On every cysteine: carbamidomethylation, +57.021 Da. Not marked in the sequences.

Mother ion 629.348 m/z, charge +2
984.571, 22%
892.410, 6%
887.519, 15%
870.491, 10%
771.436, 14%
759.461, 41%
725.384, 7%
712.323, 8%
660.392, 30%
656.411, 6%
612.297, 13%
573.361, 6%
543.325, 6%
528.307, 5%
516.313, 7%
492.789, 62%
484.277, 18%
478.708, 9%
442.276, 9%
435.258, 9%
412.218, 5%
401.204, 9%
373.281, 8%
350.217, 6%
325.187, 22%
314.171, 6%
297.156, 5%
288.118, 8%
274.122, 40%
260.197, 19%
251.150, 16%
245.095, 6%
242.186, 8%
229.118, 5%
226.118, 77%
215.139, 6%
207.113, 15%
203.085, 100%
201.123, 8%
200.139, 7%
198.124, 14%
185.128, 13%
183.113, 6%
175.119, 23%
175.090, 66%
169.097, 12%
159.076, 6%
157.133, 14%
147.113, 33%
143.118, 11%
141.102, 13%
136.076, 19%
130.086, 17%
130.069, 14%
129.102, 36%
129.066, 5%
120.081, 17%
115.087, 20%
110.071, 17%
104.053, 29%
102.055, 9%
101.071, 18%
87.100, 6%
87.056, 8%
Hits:
#1 MAAPQVSAEILK (confidence 0.99)
Modifications: none; Matched intensity: 72%; Backbone bonds with an ion: 9 of 11; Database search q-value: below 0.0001; Source protein: Chaperone protein DnaK (dnaK, B6EKA1); Position in protein: 109-120; Taxon: Aliivibrio salmonicida; Measured neutral mass: 1256.681 Da
Identified fragments: y1 at 147.113 | y2 at 260.197 | y3 at 373.281 | y5 at 573.361 | y6 at 660.392 | y7 at 759.461 | y8 at 887.519 | y9 at 984.571 | y9++ at 492.789 | y10++ at 528.307 | b2 at 203.085 | b3 at 274.122 | y1-H2O at 129.102 | y1-NH3 at 130.086 | y2-H2O at 242.186 | y8-NH3 at 870.491 | y8-H2O++ at 435.258 | y9-NH3++ at 484.277 | a2 at 175.090 | int(AP-CO) at 141.102 | int(SA) at 159.076 | int(AP) at 169.097 | int(PQ-CO) at 198.124 | int(PQ) at 226.118 | int(SAE) at 288.118 | int(APQ) at 297.156 | int(AEI) at 314.171 | int(PQV) at 325.187 | int(SAEI) at 401.204 | int(PQVS) at 412.218 | int(PQVSAE) at 612.297 | Q immonium at 101.071 | E immonium at 102.055 | M immonium at 104.053

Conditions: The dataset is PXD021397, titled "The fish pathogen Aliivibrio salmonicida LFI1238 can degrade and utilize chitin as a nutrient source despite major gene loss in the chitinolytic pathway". The sample comes from Aliivibrio salmonicida LFI1238. The study tests whether the fish pathogen Aliivibrio salmonicida LFI1238 can degrade and use chitin despite gene decay in its chitinolytic pathway. Proteomics was done on cultures grown on beta-chitin as the sole carbon source, split into supernatant, cell pellet and substrate-bound fractions, to detect the chitinase and lytic polysaccharide monooxygenases. The peptides result from digestion with trypsin. Measured on Q Exactive (HCD).